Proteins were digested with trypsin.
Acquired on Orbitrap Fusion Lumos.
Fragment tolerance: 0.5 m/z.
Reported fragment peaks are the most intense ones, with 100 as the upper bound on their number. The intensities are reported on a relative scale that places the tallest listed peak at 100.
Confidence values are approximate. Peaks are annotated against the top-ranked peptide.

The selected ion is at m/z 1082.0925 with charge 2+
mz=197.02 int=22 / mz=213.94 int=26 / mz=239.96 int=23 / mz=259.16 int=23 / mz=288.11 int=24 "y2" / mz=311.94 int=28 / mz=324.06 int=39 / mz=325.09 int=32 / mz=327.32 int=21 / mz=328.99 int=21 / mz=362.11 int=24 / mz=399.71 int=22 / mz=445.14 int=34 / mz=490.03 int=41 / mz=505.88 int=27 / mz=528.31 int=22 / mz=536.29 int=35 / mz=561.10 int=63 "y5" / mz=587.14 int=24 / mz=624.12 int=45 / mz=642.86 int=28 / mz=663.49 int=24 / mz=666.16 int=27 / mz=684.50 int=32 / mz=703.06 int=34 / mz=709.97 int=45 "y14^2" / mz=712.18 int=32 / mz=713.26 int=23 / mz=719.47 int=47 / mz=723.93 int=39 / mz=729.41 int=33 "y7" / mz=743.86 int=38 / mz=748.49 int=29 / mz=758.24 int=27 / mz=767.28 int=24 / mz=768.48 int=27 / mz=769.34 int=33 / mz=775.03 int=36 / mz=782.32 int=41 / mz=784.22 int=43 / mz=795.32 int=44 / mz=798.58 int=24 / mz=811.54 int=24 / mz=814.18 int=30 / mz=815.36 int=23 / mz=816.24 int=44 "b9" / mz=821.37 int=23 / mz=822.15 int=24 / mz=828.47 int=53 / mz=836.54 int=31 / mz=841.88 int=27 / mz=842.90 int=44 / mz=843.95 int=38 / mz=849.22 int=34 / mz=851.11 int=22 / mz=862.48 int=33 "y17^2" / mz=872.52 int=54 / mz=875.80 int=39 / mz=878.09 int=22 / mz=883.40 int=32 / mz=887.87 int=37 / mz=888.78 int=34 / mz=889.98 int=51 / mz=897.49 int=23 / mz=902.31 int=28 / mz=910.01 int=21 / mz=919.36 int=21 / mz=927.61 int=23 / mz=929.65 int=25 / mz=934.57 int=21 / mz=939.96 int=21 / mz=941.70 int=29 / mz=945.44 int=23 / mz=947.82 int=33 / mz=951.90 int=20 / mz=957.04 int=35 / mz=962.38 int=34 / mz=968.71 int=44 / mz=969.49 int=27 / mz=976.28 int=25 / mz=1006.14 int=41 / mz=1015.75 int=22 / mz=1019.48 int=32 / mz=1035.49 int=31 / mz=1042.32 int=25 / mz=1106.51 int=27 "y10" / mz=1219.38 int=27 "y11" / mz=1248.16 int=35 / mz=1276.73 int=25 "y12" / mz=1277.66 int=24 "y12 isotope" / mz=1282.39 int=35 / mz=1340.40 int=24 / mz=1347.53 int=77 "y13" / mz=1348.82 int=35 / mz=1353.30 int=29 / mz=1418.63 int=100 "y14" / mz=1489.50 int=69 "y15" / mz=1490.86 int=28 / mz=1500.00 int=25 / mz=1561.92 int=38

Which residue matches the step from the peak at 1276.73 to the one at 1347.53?
Peak-to-peak difference 70.80; matches alanine (A), residue mass 71.04.

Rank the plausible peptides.
LASPAAYAAAGLTYLPAVSSLR
Assignment confidence: firm

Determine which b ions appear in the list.
b9.

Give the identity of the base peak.
Peak at m/z 1418.63, assigned y14: the last 14 residues (AAGLTYLPAVSSLR), charge 1+.